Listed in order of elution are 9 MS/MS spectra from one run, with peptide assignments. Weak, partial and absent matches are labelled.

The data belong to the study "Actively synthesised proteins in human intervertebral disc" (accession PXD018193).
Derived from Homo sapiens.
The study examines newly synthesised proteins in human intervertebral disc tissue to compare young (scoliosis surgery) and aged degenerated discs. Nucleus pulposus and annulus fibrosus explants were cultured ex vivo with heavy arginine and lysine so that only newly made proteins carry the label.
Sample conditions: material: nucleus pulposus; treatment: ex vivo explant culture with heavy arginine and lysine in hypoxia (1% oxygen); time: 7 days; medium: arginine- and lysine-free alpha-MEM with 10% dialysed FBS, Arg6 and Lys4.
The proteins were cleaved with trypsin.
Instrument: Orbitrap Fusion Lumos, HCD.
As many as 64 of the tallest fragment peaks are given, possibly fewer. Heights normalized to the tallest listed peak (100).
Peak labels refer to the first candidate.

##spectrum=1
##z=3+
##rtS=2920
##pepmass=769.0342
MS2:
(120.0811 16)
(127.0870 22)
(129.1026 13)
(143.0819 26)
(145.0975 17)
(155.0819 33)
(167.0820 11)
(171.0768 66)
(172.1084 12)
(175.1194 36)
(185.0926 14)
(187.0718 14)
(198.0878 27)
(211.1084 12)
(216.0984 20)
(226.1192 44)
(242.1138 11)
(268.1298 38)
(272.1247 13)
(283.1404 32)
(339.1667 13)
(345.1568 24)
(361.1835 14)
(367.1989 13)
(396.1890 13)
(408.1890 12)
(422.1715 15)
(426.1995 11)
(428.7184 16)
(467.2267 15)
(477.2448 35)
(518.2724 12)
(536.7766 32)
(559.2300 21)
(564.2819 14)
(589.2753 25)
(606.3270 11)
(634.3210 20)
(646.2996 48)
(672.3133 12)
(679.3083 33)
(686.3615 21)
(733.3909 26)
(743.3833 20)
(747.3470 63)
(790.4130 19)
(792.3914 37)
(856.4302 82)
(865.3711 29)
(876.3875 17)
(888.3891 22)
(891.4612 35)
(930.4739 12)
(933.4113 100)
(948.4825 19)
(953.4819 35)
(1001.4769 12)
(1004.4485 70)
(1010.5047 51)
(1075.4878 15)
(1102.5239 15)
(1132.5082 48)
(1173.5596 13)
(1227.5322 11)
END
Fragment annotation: y1 = 175.1194; y3 = 361.1835; y5 = 589.2753; y6 = 646.2996; y7 = 747.3470; y8 = 876.3875; y9 = 933.4113; y10 = 1004.4485; y11 = 1075.4878; y12 = 1132.5082; y14++ = 679.3083; y24++ = 1102.5239; b5 = 426.1995; b9 = 792.3914; b10 = 891.4612; b11 = 948.4825; b5-H2O = 408.1890; b11-H2O = 930.4739; internal-GPP(+15.99) = 268.1298; internal-GPQ = 283.1404; internal-PP(+15.99)GV = 367.1989
ID: TGPP(+15.99)GPP(+15.99)GVVGPQGAAGETGPMGER
Est. probability: 0.50
Alternatives: TGP(+15.99)PGPP(+15.99)GVVGPQGAAGETGPMGER (confidence 0.15); anything else (confidence 0.35)

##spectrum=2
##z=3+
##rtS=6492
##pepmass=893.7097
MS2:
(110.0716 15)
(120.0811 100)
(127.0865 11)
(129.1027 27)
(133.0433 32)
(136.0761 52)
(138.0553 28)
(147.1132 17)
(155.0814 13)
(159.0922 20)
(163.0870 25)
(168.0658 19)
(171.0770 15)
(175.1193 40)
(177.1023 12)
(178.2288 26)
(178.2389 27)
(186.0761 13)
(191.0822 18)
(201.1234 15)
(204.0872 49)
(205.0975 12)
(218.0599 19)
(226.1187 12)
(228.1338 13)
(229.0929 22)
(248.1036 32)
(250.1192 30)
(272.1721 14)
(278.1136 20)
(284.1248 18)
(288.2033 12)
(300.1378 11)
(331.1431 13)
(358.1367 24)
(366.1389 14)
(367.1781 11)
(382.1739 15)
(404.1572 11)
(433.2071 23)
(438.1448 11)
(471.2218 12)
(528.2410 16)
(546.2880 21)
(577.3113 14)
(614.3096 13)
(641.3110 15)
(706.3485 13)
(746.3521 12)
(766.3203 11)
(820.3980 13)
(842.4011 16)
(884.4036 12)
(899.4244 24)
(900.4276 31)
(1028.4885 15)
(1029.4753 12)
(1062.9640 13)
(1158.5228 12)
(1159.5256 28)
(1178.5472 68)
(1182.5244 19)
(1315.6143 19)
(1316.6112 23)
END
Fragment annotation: y1 = 175.1193; y5 = 641.3110; y7 = 884.4036; y18++ = 1062.9640; b1 = 191.0822; b2 = 248.1036; y5-CH4SO = 577.3113; y7-CH4SO = 820.3980; y10-CH4SO = 1182.5244; a1 = 163.0870; a3 = 367.1781; internal-PMA = 300.1378; Imm-H = 110.0716; Imm-F = 120.0811; Imm-C(cam) = 133.0433; Imm-Y = 136.0761
ID: (+43.01)-FGFC(+57.02)PMAAHEEIC(+57.02)TTNEGVM(+15.99)YR
Est. probability: 0.40
Alternatives: anything else (confidence 0.60)

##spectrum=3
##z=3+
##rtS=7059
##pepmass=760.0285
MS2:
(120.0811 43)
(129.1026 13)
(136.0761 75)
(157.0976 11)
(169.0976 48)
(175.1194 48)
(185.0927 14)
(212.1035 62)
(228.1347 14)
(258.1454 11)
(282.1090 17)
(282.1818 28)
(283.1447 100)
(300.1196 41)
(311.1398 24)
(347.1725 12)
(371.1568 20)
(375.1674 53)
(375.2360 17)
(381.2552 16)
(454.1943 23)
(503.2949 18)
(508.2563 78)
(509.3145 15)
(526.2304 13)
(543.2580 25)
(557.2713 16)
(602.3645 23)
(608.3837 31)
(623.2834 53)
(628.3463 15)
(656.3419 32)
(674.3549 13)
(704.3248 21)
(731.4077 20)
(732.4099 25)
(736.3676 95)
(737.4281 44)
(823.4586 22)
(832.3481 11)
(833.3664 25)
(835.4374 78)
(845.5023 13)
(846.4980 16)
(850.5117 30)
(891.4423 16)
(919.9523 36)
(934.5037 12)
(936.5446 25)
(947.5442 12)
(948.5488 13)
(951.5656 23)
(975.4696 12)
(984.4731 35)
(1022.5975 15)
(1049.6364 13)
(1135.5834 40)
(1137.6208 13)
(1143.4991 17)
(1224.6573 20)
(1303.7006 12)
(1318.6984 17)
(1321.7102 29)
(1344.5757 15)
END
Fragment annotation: y1 = 175.1194; y4 = 508.2563; y5 = 623.2834; y6 = 736.3676; y7 = 835.4374; y8 = 934.5037; y10 = 1135.5834; y16++ = 891.4423; y17++ = 919.9523; y18++ = 984.4731; b2 = 311.1398; b10 = 1143.4991; b12 = 1344.5757; y18-H2O++ = 975.4696; a2 = 283.1447; Imm-F = 120.0811; Imm-Y = 136.0761
ID: FYEGPELVADSNVVLDTTMR and a sodium ion in place of a proton (+21.982 Da), position not fixed by the fragments
Est. probability: 0.90
Organism: Homo sapiens

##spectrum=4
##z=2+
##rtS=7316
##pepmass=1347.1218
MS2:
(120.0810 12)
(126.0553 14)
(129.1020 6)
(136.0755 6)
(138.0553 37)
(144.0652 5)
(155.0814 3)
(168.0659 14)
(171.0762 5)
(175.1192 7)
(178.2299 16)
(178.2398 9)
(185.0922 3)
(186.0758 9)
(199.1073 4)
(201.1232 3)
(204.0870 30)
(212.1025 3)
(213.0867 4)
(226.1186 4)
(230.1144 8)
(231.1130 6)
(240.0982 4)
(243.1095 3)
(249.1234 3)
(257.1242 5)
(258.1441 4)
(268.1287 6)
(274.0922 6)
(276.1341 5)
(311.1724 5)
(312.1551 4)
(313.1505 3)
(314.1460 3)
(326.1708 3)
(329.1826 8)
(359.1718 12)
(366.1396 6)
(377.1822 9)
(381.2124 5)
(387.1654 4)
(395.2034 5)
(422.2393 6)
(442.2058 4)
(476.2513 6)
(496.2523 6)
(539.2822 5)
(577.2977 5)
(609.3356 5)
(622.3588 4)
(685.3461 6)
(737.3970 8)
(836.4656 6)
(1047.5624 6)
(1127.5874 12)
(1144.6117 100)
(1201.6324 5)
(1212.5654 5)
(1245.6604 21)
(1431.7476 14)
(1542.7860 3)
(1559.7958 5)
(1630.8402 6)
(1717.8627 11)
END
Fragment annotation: y3 = 422.2393; y5 = 622.3588; y11 = 1212.5654; b3 = 314.1460; b4 = 442.2058; y1-H2O = 129.1020; y2-NH3 = 258.1441; Imm-F = 120.0810; Imm-Y = 136.0755
ID: ANQQFLVYC(+57.02)EIDGSGNGW(+31.99)TVFQK
Est. probability: 0.35
Alternatives: anything else (confidence 0.65)

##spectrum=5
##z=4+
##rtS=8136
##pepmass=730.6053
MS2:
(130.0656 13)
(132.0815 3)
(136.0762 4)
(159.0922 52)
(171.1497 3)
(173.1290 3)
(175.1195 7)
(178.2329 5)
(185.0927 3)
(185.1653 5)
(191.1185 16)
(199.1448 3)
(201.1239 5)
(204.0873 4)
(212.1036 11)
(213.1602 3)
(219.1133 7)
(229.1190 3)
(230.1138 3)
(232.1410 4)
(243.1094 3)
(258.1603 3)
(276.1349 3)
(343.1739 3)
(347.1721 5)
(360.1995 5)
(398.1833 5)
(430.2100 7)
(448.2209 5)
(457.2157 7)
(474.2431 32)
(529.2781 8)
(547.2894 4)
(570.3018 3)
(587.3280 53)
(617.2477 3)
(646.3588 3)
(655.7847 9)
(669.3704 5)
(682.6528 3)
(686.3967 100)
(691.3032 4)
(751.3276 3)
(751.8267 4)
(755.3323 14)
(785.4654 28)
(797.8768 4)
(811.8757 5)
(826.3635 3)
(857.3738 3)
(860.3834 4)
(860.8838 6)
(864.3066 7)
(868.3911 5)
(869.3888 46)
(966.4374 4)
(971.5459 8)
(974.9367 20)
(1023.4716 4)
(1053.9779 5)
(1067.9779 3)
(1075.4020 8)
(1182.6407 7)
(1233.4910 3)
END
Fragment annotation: y1 = 175.1195; y2 = 232.1410; y3 = 360.1995; y4 = 474.2431; y5 = 587.3280; y6 = 686.3967; y7 = 785.4654; y8 = 971.5459; y10 = 1182.6407; y18++ = 1023.4716; b2 = 219.1133; b3 = 347.1721; b4 = 448.2209; b5 = 547.2894; b6 = 646.3588; y3-NH3 = 343.1739; y4-NH3 = 457.2157; y5-NH3 = 570.3018; y6-NH3 = 669.3704; y17-NH3++ = 966.4374; b4-H2O = 430.2100; b5-H2O = 529.2781; a2 = 191.1185; internal-VV-CO = 171.1497; internal-TV-CO = 173.1290; internal-VL-CO = 185.1653; internal-VV = 199.1448; internal-TV = 201.1239; internal-PN = 212.1036; internal-VL = 213.1602; internal-LD = 229.1190; internal-QT = 230.1138; internal-NQ = 243.1094; internal-FQ = 276.1349; internal-PNW = 398.1833; Imm-W = 159.0922
ID: AFQTVVLDPEGDAQIDPNWVVLNQGR, carrying a calcium ion in place of two protons (+37.947 Da) at an undetermined site
Est. probability: 0.90
Organism: Homo sapiens

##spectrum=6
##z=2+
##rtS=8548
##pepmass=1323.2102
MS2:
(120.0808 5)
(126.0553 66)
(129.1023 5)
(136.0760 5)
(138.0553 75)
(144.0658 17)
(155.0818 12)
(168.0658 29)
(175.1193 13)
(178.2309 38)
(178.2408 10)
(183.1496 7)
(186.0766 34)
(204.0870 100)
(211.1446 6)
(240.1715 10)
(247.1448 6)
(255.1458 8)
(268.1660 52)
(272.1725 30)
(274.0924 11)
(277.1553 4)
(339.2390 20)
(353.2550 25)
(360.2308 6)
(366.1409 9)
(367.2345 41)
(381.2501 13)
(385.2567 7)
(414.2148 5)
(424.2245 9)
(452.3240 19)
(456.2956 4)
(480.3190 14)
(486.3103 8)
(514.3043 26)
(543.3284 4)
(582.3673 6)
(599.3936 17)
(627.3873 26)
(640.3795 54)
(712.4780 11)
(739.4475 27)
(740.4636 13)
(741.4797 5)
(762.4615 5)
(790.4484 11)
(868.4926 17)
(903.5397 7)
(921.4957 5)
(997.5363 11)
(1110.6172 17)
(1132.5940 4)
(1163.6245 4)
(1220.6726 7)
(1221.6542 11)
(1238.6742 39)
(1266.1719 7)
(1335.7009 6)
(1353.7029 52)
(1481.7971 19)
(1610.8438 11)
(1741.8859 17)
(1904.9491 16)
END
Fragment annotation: y1 = 175.1193; y2 = 272.1725; y3 = 385.2567; y4 = 456.2956; y5 = 543.3284; y6 = 640.3795; y7 = 739.4475; y8 = 868.4926; y9 = 997.5363; y10 = 1110.6172; y11 = 1238.6742; y12 = 1353.7029; y13 = 1481.7971; y14 = 1610.8438; y15 = 1741.8859; y16 = 1904.9491; y19++ = 1132.5940; y22++ = 1266.1719; b2 = 211.1446; b3 = 268.1660; b4 = 381.2501; b5 = 480.3190; b6 = 627.3873; b8 = 903.5397; b10 = 1163.6245; y2-NH3 = 255.1458; y11-H2O = 1220.6726; y11-NH3 = 1221.6542; y12-H2O = 1335.7009; a2 = 183.1496; a3 = 240.1715; a4 = 353.2550; a5 = 452.3240; a6 = 599.3936; internal-PG = 155.0818; internal-VF = 247.1448; internal-LY = 277.1553; internal-LVF = 360.2308; internal-PGLV = 367.2345; internal-FLY = 424.2245; internal-PGLVF = 514.3043; Imm-F = 120.0808; Imm-Y = 136.0760
ID: LPGLVFLYMEKN(+0.98)QLEEVPSALPR via the M+1 peak
Est. probability: 0.90
Organism: Homo sapiens

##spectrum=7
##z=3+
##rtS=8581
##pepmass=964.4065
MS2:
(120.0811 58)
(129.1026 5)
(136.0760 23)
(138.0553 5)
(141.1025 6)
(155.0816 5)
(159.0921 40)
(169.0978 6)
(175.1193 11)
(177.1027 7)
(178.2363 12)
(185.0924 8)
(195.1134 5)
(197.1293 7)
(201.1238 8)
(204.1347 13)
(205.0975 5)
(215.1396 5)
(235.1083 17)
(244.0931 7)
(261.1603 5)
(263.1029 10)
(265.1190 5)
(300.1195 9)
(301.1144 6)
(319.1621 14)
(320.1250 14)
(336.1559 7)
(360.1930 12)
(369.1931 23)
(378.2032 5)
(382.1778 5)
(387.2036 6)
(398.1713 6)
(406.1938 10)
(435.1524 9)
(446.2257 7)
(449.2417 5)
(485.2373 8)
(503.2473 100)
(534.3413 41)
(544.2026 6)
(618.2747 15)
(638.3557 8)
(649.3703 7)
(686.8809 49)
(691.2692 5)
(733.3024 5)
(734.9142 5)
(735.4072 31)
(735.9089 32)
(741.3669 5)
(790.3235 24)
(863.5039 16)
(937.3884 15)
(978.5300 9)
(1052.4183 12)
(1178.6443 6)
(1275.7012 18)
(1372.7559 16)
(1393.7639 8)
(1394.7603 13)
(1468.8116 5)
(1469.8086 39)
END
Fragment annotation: y2 = 319.1621; y3 = 406.1938; y4 = 503.2473; y5 = 618.2747; y6 = 733.3024; y7 = 790.3235; y8 = 937.3884; y9 = 1052.4183; b2 = 215.1396; b3 = 378.2032; b4 = 449.2417; y1-H2O = 129.1026; y4-H2O = 485.2373; b2-H2O = 197.1293; b3-H2O = 360.1930; b6-H2O = 741.3669; internal-GDA = 244.0931; internal-DPS = 300.1195; internal-AGGD = 301.1144; internal-FDG = 320.1250; internal-TYA = 336.1559; internal-AYF = 382.1778; internal-YAY = 398.1713; internal-DGFD = 435.1524; Imm-F = 120.0811; Imm-Y = 136.0760
ID: LTYAYFAGGDAGDAFDGFDFGDDPSD(+57.02)K
Est. probability: 0.35
Alternatives: LTYAYFAGGDAGDAFDGFDFGDDPSDK(+57.02) (confidence 0.05); anything else (confidence 0.60)

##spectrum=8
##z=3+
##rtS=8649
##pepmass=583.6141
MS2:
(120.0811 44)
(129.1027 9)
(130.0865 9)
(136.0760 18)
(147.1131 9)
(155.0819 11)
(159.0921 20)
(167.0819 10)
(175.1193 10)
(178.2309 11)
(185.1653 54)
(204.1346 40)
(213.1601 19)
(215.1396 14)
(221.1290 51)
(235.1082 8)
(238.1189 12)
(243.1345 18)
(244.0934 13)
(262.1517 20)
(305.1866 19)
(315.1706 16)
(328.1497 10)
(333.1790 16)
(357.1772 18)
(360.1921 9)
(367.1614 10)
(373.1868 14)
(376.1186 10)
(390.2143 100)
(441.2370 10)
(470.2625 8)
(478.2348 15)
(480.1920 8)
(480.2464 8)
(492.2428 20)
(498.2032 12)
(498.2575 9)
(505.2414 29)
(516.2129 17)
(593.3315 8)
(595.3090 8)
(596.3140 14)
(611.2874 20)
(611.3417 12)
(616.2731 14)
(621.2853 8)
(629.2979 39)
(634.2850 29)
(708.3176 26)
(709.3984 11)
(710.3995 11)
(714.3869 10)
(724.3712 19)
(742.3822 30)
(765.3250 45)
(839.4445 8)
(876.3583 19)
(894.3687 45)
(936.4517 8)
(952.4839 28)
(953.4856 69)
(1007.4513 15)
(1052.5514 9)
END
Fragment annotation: -
ID: no reliable match

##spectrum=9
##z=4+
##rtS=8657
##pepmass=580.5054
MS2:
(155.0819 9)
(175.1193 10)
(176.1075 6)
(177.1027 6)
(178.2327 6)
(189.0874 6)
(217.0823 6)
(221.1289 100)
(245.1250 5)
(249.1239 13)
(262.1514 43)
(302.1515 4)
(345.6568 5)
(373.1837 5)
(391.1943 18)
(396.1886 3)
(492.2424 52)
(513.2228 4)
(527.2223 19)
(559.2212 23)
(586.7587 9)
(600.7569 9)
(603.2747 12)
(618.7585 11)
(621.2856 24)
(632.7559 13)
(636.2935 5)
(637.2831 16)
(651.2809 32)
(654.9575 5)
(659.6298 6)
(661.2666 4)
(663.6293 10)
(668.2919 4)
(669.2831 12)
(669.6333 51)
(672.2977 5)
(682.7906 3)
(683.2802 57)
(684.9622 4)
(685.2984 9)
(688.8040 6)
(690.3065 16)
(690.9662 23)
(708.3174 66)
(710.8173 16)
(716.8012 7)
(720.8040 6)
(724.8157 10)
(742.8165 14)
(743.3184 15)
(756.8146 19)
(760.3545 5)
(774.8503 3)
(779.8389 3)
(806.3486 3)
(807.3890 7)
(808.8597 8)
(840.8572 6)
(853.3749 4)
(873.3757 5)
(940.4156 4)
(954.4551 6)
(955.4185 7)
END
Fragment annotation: y1 = 175.1193; y2 = 262.1514; y3 = 391.1943; y4 = 492.2424; y5 = 621.2856; y6 = 708.3174; y7 = 807.3890; y8 = 954.4551; b2 = 249.1239; y2-NH3 = 245.1250; y3-H2O = 373.1837; y5-H2O = 603.2747; y6-H2O = 690.3065; y6-H2O++ = 345.6568; a2 = 221.1289; internal-SE-CO = 189.0874; internal-SE = 217.0823; internal-MLG = 302.1515
ID: TFP(+15.99)GFFSPMLGEFVSETESR + a calcium ion in place of two protons (+37.947 Da) (site open)
Est. probability: 0.30
Alternatives: TFPGFFSPM(+15.99)LGEFVSETESR with a calcium ion in place of two protons (+37.947 Da) (unlocalised) (confidence 0.05); anything else (confidence 0.65)